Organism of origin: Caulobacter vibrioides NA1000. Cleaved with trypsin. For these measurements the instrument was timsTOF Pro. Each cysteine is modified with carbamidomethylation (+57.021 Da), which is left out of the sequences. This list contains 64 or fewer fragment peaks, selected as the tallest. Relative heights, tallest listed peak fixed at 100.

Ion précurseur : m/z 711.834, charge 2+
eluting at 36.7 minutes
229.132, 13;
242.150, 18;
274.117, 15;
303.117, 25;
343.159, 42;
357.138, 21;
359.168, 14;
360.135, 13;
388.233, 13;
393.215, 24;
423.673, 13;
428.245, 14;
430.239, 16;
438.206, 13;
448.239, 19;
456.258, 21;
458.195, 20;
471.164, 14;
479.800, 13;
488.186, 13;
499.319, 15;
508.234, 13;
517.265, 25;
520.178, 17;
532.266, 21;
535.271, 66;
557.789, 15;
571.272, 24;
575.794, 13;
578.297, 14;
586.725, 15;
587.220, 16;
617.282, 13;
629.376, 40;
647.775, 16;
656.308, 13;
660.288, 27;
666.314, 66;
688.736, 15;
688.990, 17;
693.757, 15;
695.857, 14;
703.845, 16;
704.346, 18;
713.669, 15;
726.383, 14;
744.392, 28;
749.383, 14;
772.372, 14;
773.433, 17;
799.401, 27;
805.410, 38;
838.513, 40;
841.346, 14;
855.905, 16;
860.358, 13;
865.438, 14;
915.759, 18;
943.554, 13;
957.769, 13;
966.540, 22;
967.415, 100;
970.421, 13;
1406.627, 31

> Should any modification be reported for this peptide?
No, none to report.

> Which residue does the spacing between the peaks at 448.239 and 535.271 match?
The match is serine (S): gap 87.032, residue mass 87.032.

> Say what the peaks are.
b3	343.159
y4	448.239
y5-H2O	517.265
y5	535.271
b5	571.272
y6	666.314
y8	967.415

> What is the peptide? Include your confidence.
IDNLDWMSAETK
Reliability: high
Alternatives: none found

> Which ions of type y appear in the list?
y4, y5, y6 and y8.